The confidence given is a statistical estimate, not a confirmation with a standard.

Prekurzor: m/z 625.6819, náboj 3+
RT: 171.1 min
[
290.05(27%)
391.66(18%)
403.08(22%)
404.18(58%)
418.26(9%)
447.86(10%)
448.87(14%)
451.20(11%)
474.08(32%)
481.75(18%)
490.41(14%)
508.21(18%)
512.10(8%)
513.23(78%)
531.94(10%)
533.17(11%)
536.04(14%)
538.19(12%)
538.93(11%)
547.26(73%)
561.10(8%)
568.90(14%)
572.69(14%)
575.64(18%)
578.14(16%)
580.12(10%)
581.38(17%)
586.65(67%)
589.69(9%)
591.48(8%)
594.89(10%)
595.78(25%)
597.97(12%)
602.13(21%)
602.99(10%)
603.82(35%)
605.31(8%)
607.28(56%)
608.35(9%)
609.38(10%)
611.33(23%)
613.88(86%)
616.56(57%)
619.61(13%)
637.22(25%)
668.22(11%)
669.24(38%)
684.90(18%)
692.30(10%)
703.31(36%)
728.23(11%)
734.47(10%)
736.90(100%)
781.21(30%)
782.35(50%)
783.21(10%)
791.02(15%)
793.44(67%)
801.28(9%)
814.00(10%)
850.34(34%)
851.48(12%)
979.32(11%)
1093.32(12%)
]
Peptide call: [TMTpro]-VPPAINQ[Deamidated]FTQALDR
Conf.: high
Next best: none
Calculated monoisotopic mass: 1874.0223 Da
Error: +0.9 ppm
Share of listed intensity explained: 55%
Residues whose order the peaks leave open: P2-A4, D13-R14
Peak annotations: 290.05 [y2], 403.08 [y3], 404.18 [b1], 474.08 [y4], 490.41 [y8++], 513.23 [b7++], 547.26 [y9++], 586.65 [b8++], 602.13 [y5], 602.99 [y5 iso1], 603.82 [y10++], 619.61 [prec-H2O+++], 637.22 [b9++], 669.24 [b4], 692.30 [b10-H2O++], 703.31 [y6], 736.90 [b11++], 782.35 [b5], 783.21 [b5 iso1], 793.44 [b12++], 850.34 [y7], 851.48 [y7 iso1], 979.32 [y8], 1093.32 [y9]

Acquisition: The sample was taken from Mus musculus. Experimental condition: strain: E14 embryonic stem cells, DPY30-mAID; material: cells; extract: immunoprecipitate; mixed conditions: vehicle (DMSO) 0 h and auxin 8 h; anti-RNA polymerase II and IgG control pull-downs. The enzyme used for digestion was trypsin. Peptides were fragmented with CID and the spectra were recorded on Orbitrap Fusion Lumos. MS2 resolution: low (0.5 m/z tolerance).